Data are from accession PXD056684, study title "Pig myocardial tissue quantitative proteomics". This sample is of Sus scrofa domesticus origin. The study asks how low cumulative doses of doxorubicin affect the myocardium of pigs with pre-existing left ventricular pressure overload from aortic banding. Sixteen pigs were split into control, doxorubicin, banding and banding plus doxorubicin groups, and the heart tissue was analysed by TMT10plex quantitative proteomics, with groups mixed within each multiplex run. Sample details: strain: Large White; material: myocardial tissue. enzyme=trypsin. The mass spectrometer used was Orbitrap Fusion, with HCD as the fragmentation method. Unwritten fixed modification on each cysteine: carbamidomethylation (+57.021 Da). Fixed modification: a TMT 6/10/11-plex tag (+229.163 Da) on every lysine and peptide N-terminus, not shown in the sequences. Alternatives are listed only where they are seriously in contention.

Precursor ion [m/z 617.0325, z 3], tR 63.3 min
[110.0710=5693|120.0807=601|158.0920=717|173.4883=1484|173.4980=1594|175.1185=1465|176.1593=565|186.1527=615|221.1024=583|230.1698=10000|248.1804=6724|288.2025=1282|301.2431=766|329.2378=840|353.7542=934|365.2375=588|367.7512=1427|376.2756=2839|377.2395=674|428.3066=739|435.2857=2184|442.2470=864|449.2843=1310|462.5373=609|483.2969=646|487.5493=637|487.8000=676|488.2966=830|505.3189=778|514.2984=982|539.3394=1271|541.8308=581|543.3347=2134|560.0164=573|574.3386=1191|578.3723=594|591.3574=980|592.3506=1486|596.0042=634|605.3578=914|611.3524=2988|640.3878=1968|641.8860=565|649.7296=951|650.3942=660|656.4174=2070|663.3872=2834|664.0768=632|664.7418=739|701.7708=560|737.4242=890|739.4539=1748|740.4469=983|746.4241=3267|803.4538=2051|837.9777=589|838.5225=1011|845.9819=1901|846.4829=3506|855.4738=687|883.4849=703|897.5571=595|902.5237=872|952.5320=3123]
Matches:
* FKYPSQTYK, secure
Modified residues: only the fixed ones
Formula: C80[13C]12H140N15[15N]3O21
Calculated monoisotopic mass: 1848.0754 Da
Precursor mass error: +0.1 ppm
Share of listed intensity explained: 30%
Cleavages seen: 7 of 8
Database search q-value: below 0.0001
Residues whose order the peaks leave open: S5-Q6
Fragment assignments:
120.0807 → Imm-F
230.1698 → cleaved tag
367.7512 → b2++
376.2756 → y1
377.2395 → b1
449.2843 → b3++
539.3394 → y2
605.3578 → b6++
611.3524 → precursor-NH3+++
640.3878 → y3
855.4738 → y5
897.5571 → b3
952.5320 → y6
Probably mixed in: VVDLM[+15.9949]VHM[+15.9949]ASKE (3+), giving b2 428.3066, y2 505.3189, b3 543.3347, y3 592.3506, b4 656.4174, y4 663.3872, b5 803.4538, b6 902.5237